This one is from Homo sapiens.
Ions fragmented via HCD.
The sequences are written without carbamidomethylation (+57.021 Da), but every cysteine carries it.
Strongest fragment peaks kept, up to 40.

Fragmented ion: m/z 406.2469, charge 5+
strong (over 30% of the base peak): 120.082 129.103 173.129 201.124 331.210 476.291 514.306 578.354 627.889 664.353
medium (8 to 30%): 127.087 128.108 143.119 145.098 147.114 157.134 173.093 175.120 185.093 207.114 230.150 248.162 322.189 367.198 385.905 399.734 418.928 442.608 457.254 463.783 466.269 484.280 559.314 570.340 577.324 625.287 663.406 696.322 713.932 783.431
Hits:
- TVVTTVTAVKTKPRVDVGR: 99%
Modifications: none
Theoretical neutral mass: 2026.1899 Da
Bonds covered: 10 of 18
Protein match: C2 domain-containing protein 2 (C2CD2, Q9Y426)
Residues: 415-433
Species: Homo sapiens
Peak annotations:
145.098 → internal TA-28
173.093 → internal TA
173.129 → a2
175.120 → y1
201.124 → b2
230.150 → internal KT
331.210 → y3
385.905 → y10^3
399.734 → y7^2
418.928 → y11^3
442.608 → y12^3
463.783 → y8^2
476.291 → y13^3
484.280 → b5-18
514.306 → y9^2
578.354 → y10^2
627.889 → y11^2
663.406 → y12^2
713.932 → y13^2